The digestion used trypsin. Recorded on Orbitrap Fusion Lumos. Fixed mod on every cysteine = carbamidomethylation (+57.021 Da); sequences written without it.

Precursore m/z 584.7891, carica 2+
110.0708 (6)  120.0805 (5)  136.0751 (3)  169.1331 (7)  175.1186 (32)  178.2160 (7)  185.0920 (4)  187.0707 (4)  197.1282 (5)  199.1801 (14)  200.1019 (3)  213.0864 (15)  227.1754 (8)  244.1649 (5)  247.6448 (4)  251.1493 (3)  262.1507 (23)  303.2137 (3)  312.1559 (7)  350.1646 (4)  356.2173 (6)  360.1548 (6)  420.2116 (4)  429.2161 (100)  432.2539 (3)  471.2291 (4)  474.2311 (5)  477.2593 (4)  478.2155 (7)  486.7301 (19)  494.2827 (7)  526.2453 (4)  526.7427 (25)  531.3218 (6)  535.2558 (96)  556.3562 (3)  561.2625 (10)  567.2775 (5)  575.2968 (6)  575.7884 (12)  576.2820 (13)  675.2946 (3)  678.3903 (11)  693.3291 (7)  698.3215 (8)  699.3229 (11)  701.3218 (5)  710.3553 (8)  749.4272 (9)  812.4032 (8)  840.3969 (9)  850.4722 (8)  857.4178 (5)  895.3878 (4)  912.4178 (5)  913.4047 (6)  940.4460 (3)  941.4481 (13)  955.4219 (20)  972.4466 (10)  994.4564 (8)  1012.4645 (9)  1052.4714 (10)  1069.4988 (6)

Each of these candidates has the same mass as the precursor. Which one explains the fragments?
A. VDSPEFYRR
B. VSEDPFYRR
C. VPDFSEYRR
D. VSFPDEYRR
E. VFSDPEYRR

(C)
Matched b and y ions: 6 for A, 6 for B, 13 for C, 6 for D and 6 for E.

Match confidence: 0.99
Fragment annotation:
imm(F) 120.0805
imm(Y) 136.0751
a2 169.1331
y1 175.1186
internal-PD-CO 185.0920
b2 197.1282
internal-PD 213.0864
b3 312.1559
internal-PDF 360.1548
y6-H2O 2+ 420.2116
y6 2+ 429.2161
y3-NH3 477.2593
y7-NH3 2+ 478.2155
y7 2+ 486.7301
y3 494.2827
y8-H2O 2+ 526.2453
y8-NH3 2+ 526.7427
y8 2+ 535.2558
p-H2O 2+ 575.7884
p-NH3 2+ 576.2820
b6 675.2946
y5-NH3 693.3291
y5 710.3553
y6-NH3 840.3969
y6 857.4178
y7-NH3 955.4219
y7 972.4466
b8 994.4564
y8-NH3 1052.4714
y8 1069.4988